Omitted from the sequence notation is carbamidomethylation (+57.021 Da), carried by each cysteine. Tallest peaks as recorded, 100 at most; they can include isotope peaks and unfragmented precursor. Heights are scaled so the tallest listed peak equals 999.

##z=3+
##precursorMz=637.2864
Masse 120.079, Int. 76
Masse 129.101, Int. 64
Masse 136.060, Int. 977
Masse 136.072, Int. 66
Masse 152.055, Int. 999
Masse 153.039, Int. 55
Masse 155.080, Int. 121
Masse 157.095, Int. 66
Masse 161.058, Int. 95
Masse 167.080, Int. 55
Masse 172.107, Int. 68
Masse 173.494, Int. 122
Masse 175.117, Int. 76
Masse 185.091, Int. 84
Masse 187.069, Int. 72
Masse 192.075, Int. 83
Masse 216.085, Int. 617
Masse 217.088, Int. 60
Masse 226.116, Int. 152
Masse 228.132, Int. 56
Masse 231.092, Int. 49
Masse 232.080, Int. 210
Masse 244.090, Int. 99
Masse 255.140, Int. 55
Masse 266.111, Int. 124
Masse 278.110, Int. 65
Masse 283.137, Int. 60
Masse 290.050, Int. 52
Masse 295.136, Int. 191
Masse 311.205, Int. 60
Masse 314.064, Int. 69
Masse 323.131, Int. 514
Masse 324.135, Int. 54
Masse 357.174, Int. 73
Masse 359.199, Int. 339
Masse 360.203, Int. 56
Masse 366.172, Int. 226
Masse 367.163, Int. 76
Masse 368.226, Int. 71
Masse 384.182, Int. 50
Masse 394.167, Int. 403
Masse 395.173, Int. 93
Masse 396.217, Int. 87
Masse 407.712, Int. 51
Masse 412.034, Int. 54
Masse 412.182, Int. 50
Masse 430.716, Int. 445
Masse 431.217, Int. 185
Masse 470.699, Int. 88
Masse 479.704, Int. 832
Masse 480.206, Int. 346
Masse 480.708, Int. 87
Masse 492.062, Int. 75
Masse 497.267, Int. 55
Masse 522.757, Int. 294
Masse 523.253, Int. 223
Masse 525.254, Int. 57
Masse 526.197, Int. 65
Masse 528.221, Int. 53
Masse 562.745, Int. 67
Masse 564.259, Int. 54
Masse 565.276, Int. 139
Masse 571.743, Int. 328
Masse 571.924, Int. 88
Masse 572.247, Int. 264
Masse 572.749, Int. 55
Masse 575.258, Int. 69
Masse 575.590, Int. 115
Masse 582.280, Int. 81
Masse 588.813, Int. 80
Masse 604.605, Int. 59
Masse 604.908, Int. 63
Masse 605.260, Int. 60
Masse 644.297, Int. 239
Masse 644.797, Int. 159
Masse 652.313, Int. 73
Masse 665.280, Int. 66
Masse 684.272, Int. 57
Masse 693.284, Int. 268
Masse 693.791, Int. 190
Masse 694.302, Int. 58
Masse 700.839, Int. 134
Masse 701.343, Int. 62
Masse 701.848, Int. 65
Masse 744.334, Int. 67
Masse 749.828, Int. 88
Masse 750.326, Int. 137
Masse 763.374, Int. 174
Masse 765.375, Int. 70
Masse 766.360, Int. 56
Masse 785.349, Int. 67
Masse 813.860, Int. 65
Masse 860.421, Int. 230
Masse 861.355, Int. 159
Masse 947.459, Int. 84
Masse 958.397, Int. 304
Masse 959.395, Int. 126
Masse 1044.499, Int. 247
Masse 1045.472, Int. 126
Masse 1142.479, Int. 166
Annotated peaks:
| m/z | ion |
|---|---|
| 175.117 | y1 +R |
| 359.199 | y3 +PS |
| 526.197 | y4 +S[Phospho] |
| 861.355 | y7 +PTH |
| 958.397 | y8 +P |
| 479.704 | y8 2+ |
| 1142.479 | y10 +PS |
| 571.743 | y10 2+ |
| 693.284 | y13 2+ +GGE |
| 749.828 | y14 2+ +L |
| 785.349 | y15 2+ +A |
| 813.860 | y16 2+ +G |
| 575.258 | y17 3+ +P |
| 187.069 | b2 +EG |
| 412.182 | b5 +PGA |
| 525.254 | b6 +L |
| 582.280 | b7 +G |
| 565.276 | y5-H3PO4 |
| 283.137 | y5-H3PO4 2+ |
| 763.374 | y7-H3PO4 |
| 860.421 | y8-H3PO4 |
| 430.716 | y8-H3PO4 2+ |
| 470.699 | y8-H2O 2+ |
| 947.459 | y9-H3PO4 |
| 1044.499 | y10-H3PO4 |
| 522.757 | y10-H3PO4 2+ |
| 562.745 | y10-H2O 2+ |
| 644.297 | y13-H3PO4 2+ |
| 684.272 | y13-H2O 2+ |
| 700.839 | y14-H3PO4 2+ |
| 266.111 | b3-H2O |
| 323.131 | b4-H2O |
| 394.167 | b5-H2O |
| 564.259 | b7-H2O |
| 750.326 | b9-H2O |
| 384.182 | a5 |
| 497.267 | a6 |
| 604.605 | parent-H3PO4 3+ |
| 155.080 | int. GP |
| 157.095 | int. PS-CO |
| 167.080 | int. PS-H2O |
| 185.091 | int. PS |
| 226.116 | int. PGA |
| 228.132 | int. LGG |
| 244.090 | int. GGE |
| 357.174 | int. LGGE |
| 396.217 | int. PGALG |
| 324.135 | b4-H2O isotope |
| 360.203 | y3 isotope |
| 395.173 | b5-H2O isotope |
| 431.217 | y8-H3PO4 2+ isotope |
| 480.206 | y8 2+ isotope |
| 480.708 | y8 2+ 2nd isotope |
| 523.253 | y10-H3PO4 2+ isotope |
| 572.247 | y10 2+ isotope |
| 572.749 | y10 2+ 2nd isotope |
| 575.590 | y17 3+ isotope |
| 644.797 | y13-H3PO4 2+ isotope |
| 693.791 | y13 2+ isotope |
| 694.302 | y13 2+ 2nd isotope |
| 701.343 | y14-H3PO4 2+ isotope |
| 701.848 | y14-H3PO4 2+ 2nd isotope |
| 959.395 | y8 isotope |
Putative IDs:
* EGPGALGGEPSPPTHS[Phospho]PSR: 98%
Modified residues: phosphorylation on S16
Monoisotopic mass: 1908.8367 Da
Protein: Protein KRBA1 (KRBA1, A5PL33)
Location: 167-185
Protein's organism: Homo sapiens
Measured neutral mass: 1908.837 Da
Order not shown by the fragments: E1-G2, G8-E9, P10-S11, P13-H15, P17-S18

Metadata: The sample was taken from Homo sapiens. Data were collected on Orbitrap Fusion.